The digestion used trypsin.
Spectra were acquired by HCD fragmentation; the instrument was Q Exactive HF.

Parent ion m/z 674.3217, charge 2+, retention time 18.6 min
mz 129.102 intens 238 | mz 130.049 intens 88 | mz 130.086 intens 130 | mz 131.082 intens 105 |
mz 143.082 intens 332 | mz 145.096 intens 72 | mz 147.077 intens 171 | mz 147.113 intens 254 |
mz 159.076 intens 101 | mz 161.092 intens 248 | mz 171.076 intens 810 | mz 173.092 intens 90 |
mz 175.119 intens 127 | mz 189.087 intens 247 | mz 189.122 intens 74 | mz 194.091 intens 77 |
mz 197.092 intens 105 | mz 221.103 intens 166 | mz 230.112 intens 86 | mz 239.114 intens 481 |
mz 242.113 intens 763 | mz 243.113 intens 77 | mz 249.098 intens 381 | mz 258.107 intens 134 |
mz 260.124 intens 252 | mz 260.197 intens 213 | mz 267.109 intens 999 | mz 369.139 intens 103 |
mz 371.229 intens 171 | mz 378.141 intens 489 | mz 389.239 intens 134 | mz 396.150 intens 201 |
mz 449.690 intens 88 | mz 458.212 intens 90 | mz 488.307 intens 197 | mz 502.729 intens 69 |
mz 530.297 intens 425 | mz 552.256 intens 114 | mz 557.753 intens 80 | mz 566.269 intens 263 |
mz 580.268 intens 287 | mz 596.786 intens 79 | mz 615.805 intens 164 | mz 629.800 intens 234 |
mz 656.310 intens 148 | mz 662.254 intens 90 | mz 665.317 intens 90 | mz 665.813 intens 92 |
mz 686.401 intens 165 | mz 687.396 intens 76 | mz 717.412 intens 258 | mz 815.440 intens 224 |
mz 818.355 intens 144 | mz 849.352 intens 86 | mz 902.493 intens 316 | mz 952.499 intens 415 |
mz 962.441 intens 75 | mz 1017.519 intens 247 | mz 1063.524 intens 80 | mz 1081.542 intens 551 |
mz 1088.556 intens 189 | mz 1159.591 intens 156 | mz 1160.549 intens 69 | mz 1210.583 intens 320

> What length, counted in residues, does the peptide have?
Residues: 11.

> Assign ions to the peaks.
mz,ion
189.122,y2
530.297,y5
686.401,y6
815.440,y7
952.499,y8
1081.542,y9
1210.583,y10
267.109,b2
396.150,b3
662.254,b5
818.355,b6
580.268,b9 2+
629.800,b10 2+
1063.524,y9-H2O
596.786,y10-H2O 2+
249.098,b2-H2O
378.141,b3-H2O
449.690,b7-NH3 2+
239.114,a2
665.317,precursor-H2O 2+
665.813,precursor-NH3 2+

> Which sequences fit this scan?
HEEHERPPFVA
Confidence: probable

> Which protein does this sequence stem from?
Cytochrome c oxidase subunit 6A1, mitochondrial (Cox6a1, P43024), residues 65 to 75.

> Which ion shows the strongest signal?
At m/z 267.109: b2, corresponding to the first 2 residues (HE), charge 1+.